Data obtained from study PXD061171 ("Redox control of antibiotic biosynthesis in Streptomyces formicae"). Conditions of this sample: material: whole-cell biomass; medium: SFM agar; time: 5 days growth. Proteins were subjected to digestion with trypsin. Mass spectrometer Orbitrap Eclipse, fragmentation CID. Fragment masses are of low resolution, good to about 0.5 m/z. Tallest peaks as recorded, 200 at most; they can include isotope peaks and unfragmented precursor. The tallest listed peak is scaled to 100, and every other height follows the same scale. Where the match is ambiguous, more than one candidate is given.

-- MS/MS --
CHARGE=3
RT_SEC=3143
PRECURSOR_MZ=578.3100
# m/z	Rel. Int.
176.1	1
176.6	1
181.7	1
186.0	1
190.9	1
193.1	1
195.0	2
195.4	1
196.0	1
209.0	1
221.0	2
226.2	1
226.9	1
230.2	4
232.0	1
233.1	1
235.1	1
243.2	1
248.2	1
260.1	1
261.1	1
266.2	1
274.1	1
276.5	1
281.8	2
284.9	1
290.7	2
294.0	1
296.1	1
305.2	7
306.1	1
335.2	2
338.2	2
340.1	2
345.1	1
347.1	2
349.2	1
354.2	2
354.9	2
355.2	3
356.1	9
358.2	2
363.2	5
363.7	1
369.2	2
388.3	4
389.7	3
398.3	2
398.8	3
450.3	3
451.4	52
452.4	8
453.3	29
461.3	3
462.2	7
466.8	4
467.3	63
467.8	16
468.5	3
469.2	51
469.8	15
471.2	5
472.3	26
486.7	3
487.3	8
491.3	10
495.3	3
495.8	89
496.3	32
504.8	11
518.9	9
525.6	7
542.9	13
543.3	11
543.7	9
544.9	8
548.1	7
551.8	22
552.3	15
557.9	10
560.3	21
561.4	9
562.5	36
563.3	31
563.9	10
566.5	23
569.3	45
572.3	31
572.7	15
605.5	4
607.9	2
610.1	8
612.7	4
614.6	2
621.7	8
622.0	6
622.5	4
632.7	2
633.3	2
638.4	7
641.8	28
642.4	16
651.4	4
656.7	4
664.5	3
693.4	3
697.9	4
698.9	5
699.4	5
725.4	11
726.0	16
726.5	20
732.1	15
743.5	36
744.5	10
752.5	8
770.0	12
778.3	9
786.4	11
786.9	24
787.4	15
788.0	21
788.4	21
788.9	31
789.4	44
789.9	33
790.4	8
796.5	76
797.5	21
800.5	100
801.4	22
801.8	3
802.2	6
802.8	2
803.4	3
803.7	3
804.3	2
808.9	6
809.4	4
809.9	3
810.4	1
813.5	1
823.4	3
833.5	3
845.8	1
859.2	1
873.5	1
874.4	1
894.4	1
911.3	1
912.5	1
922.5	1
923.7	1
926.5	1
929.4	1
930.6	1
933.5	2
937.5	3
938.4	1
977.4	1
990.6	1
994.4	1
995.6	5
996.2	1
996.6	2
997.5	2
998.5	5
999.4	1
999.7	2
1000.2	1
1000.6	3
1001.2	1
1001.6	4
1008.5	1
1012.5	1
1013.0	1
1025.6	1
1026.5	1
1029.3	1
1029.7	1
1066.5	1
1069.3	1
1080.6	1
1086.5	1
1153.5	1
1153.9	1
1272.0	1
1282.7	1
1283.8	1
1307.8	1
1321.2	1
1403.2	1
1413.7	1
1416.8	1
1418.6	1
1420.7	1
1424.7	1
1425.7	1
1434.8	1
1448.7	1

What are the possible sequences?
(+304.21)-GEFSAHGYEK(+304.21)
Match probability: 0.99

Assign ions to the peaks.
398.8: b5^2 | 451.4: y1 | 452.4: y1 iso1 | 467.3: b6^2 | 469.2: y5^2 | 491.3: b2 | 495.8: b7^2 | 504.8: y6^2 | 572.3: p-18^3 | 622.0: y8^2 | 638.4: b3 | 641.8: b9^2 | 725.4: b4 | 726.5: y3-17 | 743.5: y3 | 744.5: y3 iso1 | 796.5: b5 | 797.5: b5 iso1 | 800.5: y4 | 801.4: y4 iso1 | 933.5: b6 | 937.5: y5 | 938.4: y5 iso1

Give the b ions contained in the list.
b2, b3, b4, b5, b6, b7 and b9.

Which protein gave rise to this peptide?
Transcriptional regulator, TetR family (KY5_4515, A0A291QDJ6), residues 31 to 40.